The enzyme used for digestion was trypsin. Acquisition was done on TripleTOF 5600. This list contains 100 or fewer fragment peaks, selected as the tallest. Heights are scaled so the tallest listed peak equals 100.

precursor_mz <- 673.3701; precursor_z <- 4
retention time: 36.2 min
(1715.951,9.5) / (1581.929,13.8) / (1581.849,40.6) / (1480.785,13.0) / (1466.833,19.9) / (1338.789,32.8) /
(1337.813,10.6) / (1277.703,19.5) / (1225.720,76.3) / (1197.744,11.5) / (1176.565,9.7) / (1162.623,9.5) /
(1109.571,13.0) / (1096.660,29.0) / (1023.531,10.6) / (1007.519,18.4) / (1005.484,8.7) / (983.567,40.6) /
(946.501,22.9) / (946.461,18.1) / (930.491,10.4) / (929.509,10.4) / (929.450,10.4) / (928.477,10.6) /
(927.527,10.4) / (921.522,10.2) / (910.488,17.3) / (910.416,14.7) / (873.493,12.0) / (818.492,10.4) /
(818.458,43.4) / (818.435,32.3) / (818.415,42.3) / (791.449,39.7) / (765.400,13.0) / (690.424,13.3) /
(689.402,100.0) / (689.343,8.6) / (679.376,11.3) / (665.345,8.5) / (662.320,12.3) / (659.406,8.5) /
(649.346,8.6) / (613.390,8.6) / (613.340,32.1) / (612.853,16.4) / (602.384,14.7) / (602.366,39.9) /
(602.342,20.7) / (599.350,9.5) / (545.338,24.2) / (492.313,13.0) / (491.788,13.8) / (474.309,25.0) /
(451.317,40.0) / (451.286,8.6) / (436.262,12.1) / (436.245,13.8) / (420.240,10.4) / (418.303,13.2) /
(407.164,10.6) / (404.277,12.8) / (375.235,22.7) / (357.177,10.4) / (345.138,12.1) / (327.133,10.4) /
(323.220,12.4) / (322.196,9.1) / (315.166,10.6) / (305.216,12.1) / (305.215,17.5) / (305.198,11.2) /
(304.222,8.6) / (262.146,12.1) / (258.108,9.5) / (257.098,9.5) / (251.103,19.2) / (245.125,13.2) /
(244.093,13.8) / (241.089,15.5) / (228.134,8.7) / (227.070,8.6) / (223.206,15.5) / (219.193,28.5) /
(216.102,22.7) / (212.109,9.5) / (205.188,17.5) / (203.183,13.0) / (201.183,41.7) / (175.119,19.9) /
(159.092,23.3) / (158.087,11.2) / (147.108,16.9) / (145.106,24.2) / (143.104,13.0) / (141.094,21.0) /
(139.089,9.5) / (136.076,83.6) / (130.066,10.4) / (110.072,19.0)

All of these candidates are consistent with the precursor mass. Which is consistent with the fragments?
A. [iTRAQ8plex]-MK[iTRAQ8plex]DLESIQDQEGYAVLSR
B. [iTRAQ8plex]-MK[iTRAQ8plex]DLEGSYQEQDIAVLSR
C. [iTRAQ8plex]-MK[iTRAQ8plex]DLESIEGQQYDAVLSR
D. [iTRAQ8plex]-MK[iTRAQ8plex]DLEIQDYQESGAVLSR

Choice D ([iTRAQ8plex]-MK[iTRAQ8plex]DLEIQDYQESGAVLSR). In terms of matched b and y ions, the counts are 9 for A, 9 for B, 9 for C and 18 for D.

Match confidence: highly likely
Peak identities: 136.076 is imm Y, 175.119 is y1, 228.134 is internal-GAV, 245.125 is y2-NH3, 262.146 is y2, 305.215 is whole tag, 315.166 is internal-SGAV, 345.138 is internal-QES, 357.177 is internal-IQD, 375.235 is y3, 436.245 is b1, 474.309 is y4, 545.338 is y5, 602.366 is y6, 689.402 is y7, 791.449 is b8^2, 818.435 is y8, 928.477 is y9-H2O, 929.450 is y9-NH3, 946.501 is y9, 983.567 is b3, 1096.660 is b4, 1109.571 is y10, 1225.720 is b5, 1338.789 is b6, 1466.833 is b7, 1581.849 is b8